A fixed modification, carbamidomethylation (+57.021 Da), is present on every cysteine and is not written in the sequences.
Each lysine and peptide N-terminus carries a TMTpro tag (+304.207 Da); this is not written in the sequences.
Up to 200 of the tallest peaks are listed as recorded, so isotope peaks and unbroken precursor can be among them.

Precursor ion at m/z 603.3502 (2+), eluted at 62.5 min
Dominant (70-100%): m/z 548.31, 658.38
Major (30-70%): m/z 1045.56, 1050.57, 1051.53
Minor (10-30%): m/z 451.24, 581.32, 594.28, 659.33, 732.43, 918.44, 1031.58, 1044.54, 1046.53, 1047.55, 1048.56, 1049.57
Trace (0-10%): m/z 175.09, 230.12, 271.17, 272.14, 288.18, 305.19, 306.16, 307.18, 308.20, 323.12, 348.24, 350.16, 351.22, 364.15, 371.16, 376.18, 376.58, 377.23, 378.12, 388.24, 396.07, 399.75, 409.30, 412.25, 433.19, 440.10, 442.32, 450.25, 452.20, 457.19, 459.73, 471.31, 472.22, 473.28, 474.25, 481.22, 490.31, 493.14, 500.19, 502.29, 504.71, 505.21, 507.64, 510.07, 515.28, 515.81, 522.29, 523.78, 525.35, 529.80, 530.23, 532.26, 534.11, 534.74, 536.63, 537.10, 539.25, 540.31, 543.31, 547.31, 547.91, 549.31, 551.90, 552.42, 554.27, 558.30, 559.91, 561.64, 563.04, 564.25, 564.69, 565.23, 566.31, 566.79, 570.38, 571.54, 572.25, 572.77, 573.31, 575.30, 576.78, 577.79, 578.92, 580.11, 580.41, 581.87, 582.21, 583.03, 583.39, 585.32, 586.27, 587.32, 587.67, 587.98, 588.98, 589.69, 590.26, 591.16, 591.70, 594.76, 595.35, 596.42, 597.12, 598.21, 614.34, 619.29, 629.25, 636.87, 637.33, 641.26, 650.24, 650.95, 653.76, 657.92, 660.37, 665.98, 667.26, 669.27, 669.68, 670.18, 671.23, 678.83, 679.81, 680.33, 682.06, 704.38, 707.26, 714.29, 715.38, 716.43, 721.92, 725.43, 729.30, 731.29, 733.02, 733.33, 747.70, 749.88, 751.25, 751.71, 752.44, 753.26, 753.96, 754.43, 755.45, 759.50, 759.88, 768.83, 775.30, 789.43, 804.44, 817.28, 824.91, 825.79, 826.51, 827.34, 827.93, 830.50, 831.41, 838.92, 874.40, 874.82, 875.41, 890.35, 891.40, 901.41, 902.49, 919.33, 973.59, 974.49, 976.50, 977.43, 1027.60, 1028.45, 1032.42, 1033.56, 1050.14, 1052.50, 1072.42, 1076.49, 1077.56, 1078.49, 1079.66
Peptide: AGDALWLR [99%]
Modifications: only the fixed ones; Calculated mass: 1204.6889 Da; Precursor mass error: -2.5 ppm; Matched intensity: 37%; Cleavages seen: 6 of 7; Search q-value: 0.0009; Residues whose order the peaks leave open: G2-D3
Interpreted peaks: y5 = 658.38 | b3 = 548.31 | b5 = 732.43 | y5 isotope = 659.33 | b6 = 918.44 | p-18^2+ = 594.28 | b7 = 1031.58 | y7 = 830.50 | b3 isotope = 549.31 | b4 = 619.29 | b1 = 376.18 | b7 isotope = 1032.42 | y3 = 474.25 | y2-17 = 271.17 | y6-18 = 755.45 | y7 isotope = 831.41 | a5 = 704.38 | a1 = 348.24 | b6 isotope = 919.33 | y4-17 = 570.38

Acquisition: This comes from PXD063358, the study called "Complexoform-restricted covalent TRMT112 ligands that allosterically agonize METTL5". The origin of the sample is Homo sapiens. Sample details: strain: Ramos; material: cells; extract: streptavidin enrichment of probe-labelled proteins (protein-directed ABPP); method: TMT multiplex, MS3, Orbitrap; multiplexed conditions: DMSO or competitors FWG-1A, FWG-1B, FWG-2A, FWG-2B (50 µM, 3 h) followed by alkyne probes FWG-3A, FWG-3B, FWG-4A, FWG-4B (10 µM, 1 h); fraction: 08. The digestion used trypsin. Ion dissociation was performed by CID. Fragment m/z values are accurate only to about 0.5.